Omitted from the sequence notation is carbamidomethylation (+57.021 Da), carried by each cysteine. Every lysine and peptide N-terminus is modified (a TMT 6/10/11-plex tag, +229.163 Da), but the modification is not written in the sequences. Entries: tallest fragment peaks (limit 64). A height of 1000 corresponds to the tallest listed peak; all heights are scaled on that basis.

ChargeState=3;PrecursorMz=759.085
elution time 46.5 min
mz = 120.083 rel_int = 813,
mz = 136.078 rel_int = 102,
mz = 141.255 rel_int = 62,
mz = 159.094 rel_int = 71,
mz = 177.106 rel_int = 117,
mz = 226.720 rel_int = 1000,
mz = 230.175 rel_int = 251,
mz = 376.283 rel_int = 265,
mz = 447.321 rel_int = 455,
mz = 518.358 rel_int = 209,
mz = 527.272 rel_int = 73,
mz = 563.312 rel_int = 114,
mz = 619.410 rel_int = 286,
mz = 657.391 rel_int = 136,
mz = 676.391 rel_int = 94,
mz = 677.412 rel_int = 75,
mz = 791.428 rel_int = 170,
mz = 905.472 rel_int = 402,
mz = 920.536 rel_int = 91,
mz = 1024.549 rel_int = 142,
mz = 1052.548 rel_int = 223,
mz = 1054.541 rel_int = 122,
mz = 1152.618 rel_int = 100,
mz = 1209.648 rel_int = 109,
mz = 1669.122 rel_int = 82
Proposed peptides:
1) FGELDNFVGFSDVTAAK (confidence 99%)
Monoisotopic mass: 2274.1938 Da
Intensity explained: 63%
Cleavages seen: 10 of 16
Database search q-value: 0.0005
Order not fixed by the main ion series: F1-E3, V8-F10, S11-V13
Annotation:
* 376.283 = y1
* 447.321 = y2
* 518.358 = y3
* 619.410 = y4
* 920.536 = y7
* 563.312 = b3
* 676.391 = b4
* 791.428 = b5
* 905.472 = b6
* 1052.548 = b7
* 1024.549 = a7
* 120.083 = Imm-F
* 230.175 = whole tag

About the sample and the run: This one is from Arabidopsis thaliana. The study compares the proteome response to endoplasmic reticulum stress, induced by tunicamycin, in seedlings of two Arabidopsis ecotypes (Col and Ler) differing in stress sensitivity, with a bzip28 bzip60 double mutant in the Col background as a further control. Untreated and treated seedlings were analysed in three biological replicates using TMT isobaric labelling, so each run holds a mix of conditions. Conditions of this sample: material: whole seedlings. The enzyme used for digestion was trypsin. MS instrument: Q Exactive | fragmentation: HCD.